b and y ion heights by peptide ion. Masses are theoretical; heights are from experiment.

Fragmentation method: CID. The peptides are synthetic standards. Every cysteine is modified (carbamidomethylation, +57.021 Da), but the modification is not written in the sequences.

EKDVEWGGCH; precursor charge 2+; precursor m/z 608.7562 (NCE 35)
258.1448: 13 (b2);
301.1450: 2 (b5++);
308.6185: 1 (y5++);
316.1074: 6 (y2);
373.1289: 26 (y3);
373.1398: 26 (y6++);
373.1718: 26 (b3);
430.1503: 100 (y4);
451.2061: 1 (b8++);
472.2402: 11 (b4);
480.1874: 1 (y8++);
531.2215: 3 (b9++);
544.2349: 46 (y9++);
601.2828: 44 (b5);
616.2296: 75 (y5);
745.2722: 88 (y6);
787.3621: 20 (b6);
844.3406: 46 (y7);
844.3835: 46 (b7);
901.4050: 3 (b8);
959.3676: 94 (y8);
1061.4357: 17 (b9);
1087.4625: 1 (y9)

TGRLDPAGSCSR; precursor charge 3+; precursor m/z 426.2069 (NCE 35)
158.0924: 1 (b3++);
159.0764: 1 (b2);
175.1190: 4 (y1);
211.5945: 2 (y3++);
255.1105: 6 (y4++);
262.1510: 4 (y2);
272.1479: 12 (b5++);
283.6212: 16 (y5++);
315.1775: 2 (b3);
319.1398: 2 (y6++);
320.6743: 14 (b6++);
356.1928: 100 (b7++);
367.6661: 26 (y7++);
384.7036: 21 (b8++);
422.1816: 8 (y3);
481.7216: 2 (y9++);
508.2349: 2 (b10++);
509.2137: 12 (y4);
543.2885: 21 (b5);
551.7509: 8 (b11++);
559.7722: 3 (y10++);
566.2351: 71 (y5);
588.2830: 2 (y11++);
637.2722: 3 (y6);
640.3413: 2 (b6);
711.3784: 14 (b7);
734.3250: 3 (y7);
768.3999: 2 (b8);
855.4319: 1 (b9)

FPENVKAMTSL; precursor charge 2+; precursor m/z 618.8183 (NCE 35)
219.1339: 7 (y2);
245.1284: 9 (b2);
320.1816: 4 (y3);
358.1923: 3 (b6++);
374.1711: 6 (b3);
375.2149: 3 (y7++);
432.2364: 6 (y8++);
451.2221: 3 (y4);
459.2311: 2 (b8++);
488.2140: 34 (b4);
496.7577: 9 (y9++);
522.2592: 13 (y5);
545.2841: 65 (y10++);
553.2710: 100 (b10++);
587.2824: 36 (b5);
650.3542: 17 (y6);
715.3774: 6 (b6);
749.4226: 8 (y7);
786.4145: 4 (b7);
863.4655: 13 (y8);
917.4550: 8 (b8);
992.5081: 14 (y9);
1018.5026: 9 (b9);
1089.5609: 3 (y10);
1105.5347: 4 (b10)

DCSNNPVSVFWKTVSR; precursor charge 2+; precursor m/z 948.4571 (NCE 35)
276.0649: 1 (b2);
361.2194: 3 (y3);
363.0969: 1 (b3);
462.2671: 15 (y4);
477.1398: 2 (b4);
555.3087: 1 (y9++);
590.3621: 12 (y5);
591.1827: 9 (b5);
653.3693: 8 (y11++);
688.2355: 4 (b6);
710.3908: 7 (y12++);
767.4122: 4 (y13++);
768.3510: 2 (b13++);
776.4413: 23 (y6);
787.3040: 6 (b7);
810.9283: 14 (y14++);
861.4012: 3 (b15++);
874.3359: 6 (b8);
890.9436: 100 (y15++);
923.5098: 45 (y7);
973.4044: 3 (b9);
1022.5782: 17 (y8);
1109.6102: 36 (y9);
1120.4728: 3 (b10);
1208.6786: 7 (y10);
1305.7313: 52 (y11);
1306.5521: 32 (b11);
1419.7743: 7 (y12);
1434.6471: 1 (b12);
1533.8173: 1 (y13);
1535.6947: 2 (b13);
1620.8492: 1 (y14);
1634.7632: 2 (b14);
1721.7952: 2 (b15);
1780.8799: 1 (y15)

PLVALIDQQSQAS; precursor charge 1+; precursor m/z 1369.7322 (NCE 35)
381.2496: 1 (b4);
392.1776: 1 (y4);
494.3337: 8 (b5);
520.2361: 1 (y5);
607.4178: 13 (b6);
648.2947: 3 (y6);
722.4447: 18 (b7);
763.3217: 2 (y7);
850.5033: 13 (b8);
876.4058: 2 (y8);
978.5618: 32 (b9);
989.4898: 3 (y9);
1060.5270: 4 (y10);
1065.5939: 16 (b10);
1159.5953: 2 (y11);
1193.6525: 39 (b11);
1264.6896: 100 (b12);
1272.6794: 1 (y12)

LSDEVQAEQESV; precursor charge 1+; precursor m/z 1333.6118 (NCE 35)
445.1929: 1 (b4);
462.2195: 1 (y4);
544.2613: 1 (b5);
591.2620: 1 (y5);
662.2991: 3 (y6);
672.3199: 15 (b6);
743.3570: 18 (b7);
790.3577: 20 (y7);
872.3996: 49 (b8);
889.4261: 8 (y8);
1000.4582: 40 (b9);
1018.4688: 3 (y9);
1129.5007: 100 (b10);
1216.5328: 54 (b11);
1220.5277: 2 (y11)

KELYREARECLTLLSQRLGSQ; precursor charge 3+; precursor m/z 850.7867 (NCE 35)
234.1084: 1 (y2);
258.1448: 2 (b2);
291.1299: 1 (y3);
371.2289: 2 (b3);
388.2065: 1 (y7++);
404.2140: 2 (y4);
410.2216: 1 (b6++);
501.2906: 2 (y9++);
523.7907: 7 (b8++);
534.2922: 3 (b4);
560.3151: 6 (y5);
588.3120: 14 (b9++);
608.3564: 3 (y11++);
668.3273: 7 (b10++);
688.3718: 13 (y12++);
688.3737: 13 (y6);
690.3933: 11 (b5);
752.8931: 7 (y13++);
775.3932: 50 (b12++);
775.4057: 50 (y7);
819.4359: 57 (b6);
830.9436: 32 (y14++);
831.9352: 32 (b13++);
866.4622: 100 (y15++);
888.4773: 60 (b14++);
888.4897: 60 (y8);
890.4730: 12 (b7);
930.9835: 22 (y16++);
931.9933: 14 (b15++);
996.0226: 12 (b16++);
1001.5738: 32 (y9);
1009.0340: 5 (y17++);
1046.5741: 5 (b8);
1074.0731: 11 (b17++);
1090.5657: 16 (y18++);
1102.6215: 25 (y10);
1130.6151: 10 (b18++);
1147.1077: 21 (y19++);
1159.1259: 6 (b19++);
1175.6167: 5 (b9);
1202.6420: 51 (b20++);
1211.6290: 9 (y20++);
1215.7056: 10 (y11);
1335.6473: 1 (b10);
1375.7362: 8 (y12);
1448.7314: 1 (b11);
1504.7788: 4 (y13);
1660.8799: 1 (y14);
1662.8632: 1 (b13);
1731.9170: 1 (y15);
1862.9792: 1 (b15);
1991.0378: 1 (b16)

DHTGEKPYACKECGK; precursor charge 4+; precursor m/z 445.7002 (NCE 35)
147.1128: 1 (y1);
177.5740: 1 (b3++);
182.5861: 1 (y3++);
204.1343: 2 (y2);
223.4381: 1 (b6+++);
247.1074: 1 (y4++);
253.0931: 28 (b2);
261.1159: 3 (y6+++);
284.7949: 1 (y7+++);
310.1435: 1 (b8+++);
311.1549: 1 (y5++);
333.8225: 1 (b9+++);
334.6536: 1 (b6++);
354.1408: 5 (b3);
364.1649: 8 (y3);
371.5003: 96 (y9+++);
387.1661: 1 (b10+++);
391.1702: 3 (y6++);
411.1623: 4 (b4);
414.1986: 9 (y10+++);
426.6888: 10 (y7++);
429.8644: 5 (b11+++);
457.2128: 1 (y11+++);
464.7116: 1 (b8++);
472.8786: 1 (b12+++);
476.2200: 25 (y12+++);
493.2075: 12 (y4);
500.2302: 5 (b9++);
508.2204: 19 (y8++);
509.9025: 68 (y13+++);
526.2222: 2 (b13+++);
540.2049: 21 (b5);
545.2293: 19 (b14+++);
555.5888: 3 (y14+++);
556.7468: 100 (y9++);
580.2455: 4 (b10++);
621.3025: 4 (y5);
644.2930: 1 (b11++);
668.2998: 6 (b6);
685.3156: 1 (y11++);
708.8143: 1 (b12++);
713.8263: 2 (y12++);
764.3502: 1 (y13++);
765.3526: 1 (b7);
781.3331: 1 (y6);
817.3403: 1 (b14++);
832.8796: 1 (y14++);
852.3702: 2 (y7);
928.4159: 1 (b8);
999.4531: 1 (b9);
1015.4336: 1 (y8);
1159.4836: 1 (b10)

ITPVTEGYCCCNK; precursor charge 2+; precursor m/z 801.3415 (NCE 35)
261.1557: 1 (y2);
312.1918: 1 (b3);
411.2602: 4 (b4);
421.1864: 2 (y3);
481.1699: 1 (y7++);
512.3079: 3 (b5);
545.6912: 1 (y8++);
581.2170: 5 (y4);
596.2150: 3 (y9++);
641.3505: 4 (b6);
645.7492: 2 (y10++);
694.2756: 100 (y11++);
698.3719: 4 (b7);
741.2477: 10 (y5);
744.7994: 8 (y12++);
861.4352: 2 (b8);
904.3110: 3 (y6);
961.3325: 7 (y7);
1021.4659: 5 (b9);
1090.3751: 3 (y8);
1181.4966: 1 (b10);
1191.4227: 11 (y9);
1341.5272: 1 (b11);
1387.5439: 2 (y11);
1455.5702: 1 (b12)